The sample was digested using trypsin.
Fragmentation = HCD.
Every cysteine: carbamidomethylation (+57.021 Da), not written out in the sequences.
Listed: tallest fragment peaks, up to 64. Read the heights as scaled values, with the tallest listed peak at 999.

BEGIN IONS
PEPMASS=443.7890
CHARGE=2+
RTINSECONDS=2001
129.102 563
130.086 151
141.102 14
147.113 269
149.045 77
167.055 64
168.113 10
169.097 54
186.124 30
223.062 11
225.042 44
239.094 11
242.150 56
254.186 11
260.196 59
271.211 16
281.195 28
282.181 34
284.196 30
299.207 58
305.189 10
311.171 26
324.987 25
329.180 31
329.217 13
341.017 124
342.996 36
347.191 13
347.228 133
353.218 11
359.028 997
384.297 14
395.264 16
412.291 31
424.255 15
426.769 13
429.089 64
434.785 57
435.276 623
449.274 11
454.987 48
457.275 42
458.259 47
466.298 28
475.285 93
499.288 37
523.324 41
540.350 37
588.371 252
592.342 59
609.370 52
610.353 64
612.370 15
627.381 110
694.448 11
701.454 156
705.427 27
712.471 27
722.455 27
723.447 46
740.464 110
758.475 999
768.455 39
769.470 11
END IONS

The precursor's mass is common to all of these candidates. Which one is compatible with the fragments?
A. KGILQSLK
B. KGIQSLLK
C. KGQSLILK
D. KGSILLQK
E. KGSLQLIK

Chosen: A (KGILQSLK). b and y ion matches: 13 for A, 9 for B, 7 for C, 5 for D and 7 for E.

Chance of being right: 99%
Peak annotations: 147.113 [y1]; 260.196 [y2]; 347.228 [y3]; 475.285 [y4]; 588.371 [y5]; 701.454 [y6]; 758.475 [y7]; 186.124 [b2]; 299.207 [b3]; 412.291 [b4]; 540.350 [b5]; 627.381 [b6]; 740.464 [b7]; 129.102 [y1-H2O]; 130.086 [y1-NH3]; 329.217 [y3-H2O]; 457.275 [y4-H2O]; 458.259 [y4-NH3]; 168.113 [b2-H2O]; 169.097 [b2-NH3]; 281.195 [b3-H2O]; 282.181 [b3-NH3]; 395.264 [b4-NH3]; 523.324 [b5-NH3]; 609.370 [b6-H2O]; 610.353 [b6-NH3]; 305.189 [b6-H2O++]; 722.455 [b7-H2O]; 271.211 [a3]; 384.297 [a4]; 712.471 [a7]; 434.785 [parent-H2O++]; 435.276 [parent-NH3++]; 242.150 [int. LQ]; 284.196 [int. GIL]; 311.171 [int. LQS-H2O]; 329.180 [int. LQS]